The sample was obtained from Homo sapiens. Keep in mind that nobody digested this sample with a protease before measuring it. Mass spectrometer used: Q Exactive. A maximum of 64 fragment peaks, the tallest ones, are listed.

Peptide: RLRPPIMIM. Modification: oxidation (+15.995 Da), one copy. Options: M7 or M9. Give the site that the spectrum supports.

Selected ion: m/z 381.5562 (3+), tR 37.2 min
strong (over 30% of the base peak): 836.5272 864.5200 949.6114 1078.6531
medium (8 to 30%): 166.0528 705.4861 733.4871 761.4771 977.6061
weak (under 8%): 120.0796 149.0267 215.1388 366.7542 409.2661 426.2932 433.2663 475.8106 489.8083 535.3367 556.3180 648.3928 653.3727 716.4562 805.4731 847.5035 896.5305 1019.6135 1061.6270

Assigned site M9: RLRPPIMIM(ox). With the modification on M9 there is a fit to y1 at 166.0528, b7 at 864.5200 and b8 at 977.6061; with it on M7 there is not.

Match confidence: 99%
Interpreted peaks:
ion	m/z
y1	166.05
b3	426.29
b6	733.49
b7	864.52
b8	977.61
y2-CH4SO	215.14
y5-CH4SO	556.32
y6-CH4SO	653.37
b3-NH3	409.27
b6-NH3	716.46
b7-NH3	847.50
a6	705.49
a7	836.53
a8	949.61